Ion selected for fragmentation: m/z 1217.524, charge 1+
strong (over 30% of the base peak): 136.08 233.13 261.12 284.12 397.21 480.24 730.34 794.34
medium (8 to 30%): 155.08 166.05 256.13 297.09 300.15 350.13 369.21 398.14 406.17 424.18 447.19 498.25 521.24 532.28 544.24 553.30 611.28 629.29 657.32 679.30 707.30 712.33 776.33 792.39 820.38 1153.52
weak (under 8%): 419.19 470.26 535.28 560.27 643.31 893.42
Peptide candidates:
1. YPYPGELTMM(ox) | 95%
Calculated mass: 1216.5144 Da | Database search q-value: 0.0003 | Measured neutral mass: 1216.517 Da | Order not fixed by the main ion series: Y1-P2, G5-E6
Peak identities:
284.12	int PGE
397.21	int PGEL
794.34	y7
730.34	y7-CH4SO
261.12	b2
233.13	a2
136.08	imm Y
498.25	int PGELT
166.05	y1
297.09	y2
707.30	b6
792.39	a7
424.18	b3
447.19	int YPGE
1153.52	p-CH4SO
820.38	b7
544.24	int PYPGE
398.14	y3
776.33	y7-H2O
657.32	int PYPGEL
521.24	b4
300.15	int GEL
679.30	a6

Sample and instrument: The study looks for mycobacterial peptides presented by HLA molecules on THP-1 macrophages infected with BCG, to find new tuberculosis vaccine antigens. HLA class I (W6/32) peptides were eluted from infected cells under several conditions (live or heat-killed BCG, with or without IFN-gamma plus anti-IL10, harvested at 1 or 7 days). Each sample was split into two HPLC fraction pools. Sample details: organism: Homo sapiens infected with Mycobacterium bovis BCG; strain: THP-1; material: macrophage-like cells (PMA-differentiated); treatment: infection with BCG-GFP; extract: HLA class I-bound peptides (W6/32 immunoprecipitation); fraction: pooled odd HPLC fractions. These are peptides measured without any protease digest. The mass spectrometer was Orbitrap Fusion Lumos.